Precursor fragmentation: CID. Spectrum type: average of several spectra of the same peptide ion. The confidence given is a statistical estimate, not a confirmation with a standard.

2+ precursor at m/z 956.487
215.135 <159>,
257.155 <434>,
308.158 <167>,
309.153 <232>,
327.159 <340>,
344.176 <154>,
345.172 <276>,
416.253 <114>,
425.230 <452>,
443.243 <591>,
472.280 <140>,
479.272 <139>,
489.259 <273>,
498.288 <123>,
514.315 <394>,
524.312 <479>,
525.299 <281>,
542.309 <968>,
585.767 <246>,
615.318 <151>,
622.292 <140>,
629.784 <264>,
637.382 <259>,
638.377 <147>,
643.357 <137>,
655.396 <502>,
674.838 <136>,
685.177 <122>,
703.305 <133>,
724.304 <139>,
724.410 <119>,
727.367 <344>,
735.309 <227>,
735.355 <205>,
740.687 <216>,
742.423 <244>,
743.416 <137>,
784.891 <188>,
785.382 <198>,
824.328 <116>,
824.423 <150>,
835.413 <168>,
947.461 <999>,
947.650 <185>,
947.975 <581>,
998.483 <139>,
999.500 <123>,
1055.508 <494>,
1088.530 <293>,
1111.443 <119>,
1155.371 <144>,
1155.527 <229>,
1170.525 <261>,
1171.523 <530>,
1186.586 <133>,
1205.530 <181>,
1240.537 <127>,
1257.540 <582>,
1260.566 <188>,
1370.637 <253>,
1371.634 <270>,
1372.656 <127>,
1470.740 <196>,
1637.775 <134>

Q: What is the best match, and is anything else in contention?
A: EITVVISN(deam)GSSPTHVDQK
Estimated confidence: 99%
Competing matches: -

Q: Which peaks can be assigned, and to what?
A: 947.461 = parent-H2O++ | 542.309 = b5 | 443.243 = b4 | 1257.540 = y12 | 947.975 = parent-NH3++ | 655.396 = b6 | 1055.508 = y10 | 524.312 = b5-H2O | 425.230 = b4-H2O | 257.155 = y2-H2O | 514.315 = a5 | 727.367 = y6 | 1088.530 = b11 | 489.259 = y4 | 1371.634 = y13 13C | 1170.525 = y11 | 637.382 = b6-H2O | 1370.637 = y13 | 585.767 = y11++ | 742.423 = b7 | 735.355 = y14++ | 785.382 = y15++ 13C | 784.891 = y15++ | 835.413 = y16++ | 215.135 = a2 | 344.176 = b3 | 824.423 = y7 | 638.377 = b6-H2O 13C | 998.483 = y9 | 743.416 = b7 13C | 1637.775 = b16 | 1240.537 = y12-NH3 | 1372.656 = y13 13C2 | 999.500 = y9 13C | 724.410 = b7-H2O

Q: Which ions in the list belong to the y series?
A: y4, y6, y7, y9, y10, y11, y12, y13, y14, y15 and y16.

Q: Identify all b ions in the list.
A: b3, b4, b5, b6, b7, b11 and b16.

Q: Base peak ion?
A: m/z 947.461 corresponds to parent-H2O++, i.e. the whole peptide after loss of water.